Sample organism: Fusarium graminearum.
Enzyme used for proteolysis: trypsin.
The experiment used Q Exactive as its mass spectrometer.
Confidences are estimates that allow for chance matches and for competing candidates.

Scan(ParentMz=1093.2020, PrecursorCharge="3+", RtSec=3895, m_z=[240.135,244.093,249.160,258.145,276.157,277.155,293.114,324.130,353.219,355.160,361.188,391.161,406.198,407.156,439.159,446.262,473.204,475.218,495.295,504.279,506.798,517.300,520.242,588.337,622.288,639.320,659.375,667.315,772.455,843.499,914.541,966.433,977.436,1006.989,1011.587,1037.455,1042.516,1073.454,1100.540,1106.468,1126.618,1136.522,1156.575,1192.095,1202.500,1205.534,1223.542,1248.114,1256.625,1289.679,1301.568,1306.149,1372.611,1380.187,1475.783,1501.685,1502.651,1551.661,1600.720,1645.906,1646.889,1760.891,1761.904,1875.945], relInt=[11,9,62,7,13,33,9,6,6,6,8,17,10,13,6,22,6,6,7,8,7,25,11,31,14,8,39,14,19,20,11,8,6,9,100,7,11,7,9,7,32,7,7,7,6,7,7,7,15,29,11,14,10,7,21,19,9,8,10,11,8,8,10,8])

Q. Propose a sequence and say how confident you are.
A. LYENFVEALDAHDN(deam)GISVYDPAAIAAAGIEK
P(correct): 95%
Other contenders: nothing close

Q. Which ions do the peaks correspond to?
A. {"internal-PAA": 240.14, "internal-EN": 244.09, "a2": 249.16, "y2-H2O": 258.15, "y2": 276.16, "b2": 277.16, "internal-YE": 293.11, "internal-DAH": 324.13, "internal-PAAI": 353.22, "internal-DPAA": 355.16, "internal-NFV": 361.19, "internal-ENF": 391.16, "b3": 406.20, "internal-YEN": 407.16, "internal-DAHD": 439.16, "y4": 446.26, "internal-VYDP": 475.22, "internal-PAAIAA": 495.30, "y5": 517.30, "b4": 520.24, "y6": 588.34, "a5": 639.32, "y7": 659.38, "b5": 667.32, "y8": 772.46, "y9": 843.50, "y10": 914.54, "y20++": 1006.99, "y11": 1011.59, "y21++": 1042.52, "y12": 1126.62, "y23++": 1156.58, "y24++": 1192.10, "y25-NH3++": 1248.11, "y25++": 1256.63, "y13": 1289.68, "y26++": 1306.15, "y15": 1475.78, "y17": 1645.91, "y18": 1760.89, "y18 isotope": 1761.90, "y19": 1875.95}

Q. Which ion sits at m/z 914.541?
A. m/z 914.541 represents y10, namely the last 10 residues (AAIAAAGIEK), charge 1+.